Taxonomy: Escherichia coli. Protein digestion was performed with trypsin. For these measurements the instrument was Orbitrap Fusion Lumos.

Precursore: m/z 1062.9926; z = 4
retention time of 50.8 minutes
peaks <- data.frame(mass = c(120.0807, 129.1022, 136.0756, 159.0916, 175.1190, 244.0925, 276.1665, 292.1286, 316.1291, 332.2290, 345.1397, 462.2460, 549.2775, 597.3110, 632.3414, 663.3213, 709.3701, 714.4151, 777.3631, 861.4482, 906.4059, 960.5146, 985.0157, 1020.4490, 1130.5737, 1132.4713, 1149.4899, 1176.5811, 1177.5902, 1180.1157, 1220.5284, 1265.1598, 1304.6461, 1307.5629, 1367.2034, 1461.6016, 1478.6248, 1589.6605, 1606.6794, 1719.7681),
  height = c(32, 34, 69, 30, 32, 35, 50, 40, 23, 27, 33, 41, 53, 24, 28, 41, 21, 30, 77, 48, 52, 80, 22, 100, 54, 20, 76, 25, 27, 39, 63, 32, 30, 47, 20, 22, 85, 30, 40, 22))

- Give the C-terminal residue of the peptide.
  Arginine, written R.

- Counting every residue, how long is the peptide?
  It contains 37 residues.

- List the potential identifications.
    LGFKGETQVTDQLTGYGQWEYQIQGNSAENENNSWTR [almost certain, 99%]

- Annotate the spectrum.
  y1 (175.12), y2 (276.17), y3 (462.25), y4 (549.28), y5 (663.32), y6 (777.36), y7 (906.41), y8 (1020.45), y9 (1149.49), y10 (1220.53), y11 (1307.56), y13 (1478.62), y14 (1606.68), y15 (1719.77), b6 (632.34), b8 (861.45), b9 (960.51), b11 (1176.58), b12 (1304.65), b13^2+ (709.37), y9-NH3 (1132.47), y13-NH3 (1461.60), y14-NH3 (1589.66), int DQ (244.09), int YQ (292.13), int WE (316.13), int TDQ (345.14), immonium F (120.08), immonium Y (136.08), immonium W (159.09), b11 iso1 (1177.59)